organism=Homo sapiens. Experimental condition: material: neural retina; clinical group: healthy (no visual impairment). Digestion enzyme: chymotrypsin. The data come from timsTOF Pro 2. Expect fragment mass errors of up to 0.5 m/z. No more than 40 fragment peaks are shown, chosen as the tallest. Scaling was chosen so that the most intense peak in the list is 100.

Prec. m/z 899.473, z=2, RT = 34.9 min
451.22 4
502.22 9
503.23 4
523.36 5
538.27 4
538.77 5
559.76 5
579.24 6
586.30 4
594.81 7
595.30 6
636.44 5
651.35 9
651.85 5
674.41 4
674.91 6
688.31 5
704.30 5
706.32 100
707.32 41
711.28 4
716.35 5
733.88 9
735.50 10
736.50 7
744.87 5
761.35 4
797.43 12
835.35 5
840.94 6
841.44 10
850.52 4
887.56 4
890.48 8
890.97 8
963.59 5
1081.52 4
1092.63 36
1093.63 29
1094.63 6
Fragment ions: y7 = 706.32; y7+i = 707.32; b10 = 1092.63; b10+i = 1093.63; b15^2 = 797.43; b7 = 735.50; precursor-H2O^2 = 890.48; b9 = 963.59; y8 = 835.35; y7-H2O = 688.31; b5 = 523.36; b6 = 636.44; b8 = 850.52; y4 = 451.22
Candidates:
1. VPRAVLVDLEPGTMDSV (confident)
Modifications: none | Molecular formula: C78H132N20O26S | Monoisotopic mass: 1796.9342 Da | Intensity explained: 64% | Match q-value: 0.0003 | Specificity: one end was not made by the enzyme | Stretches of unproven order: V1-V5, P11-T13, M14-D15, S16-V17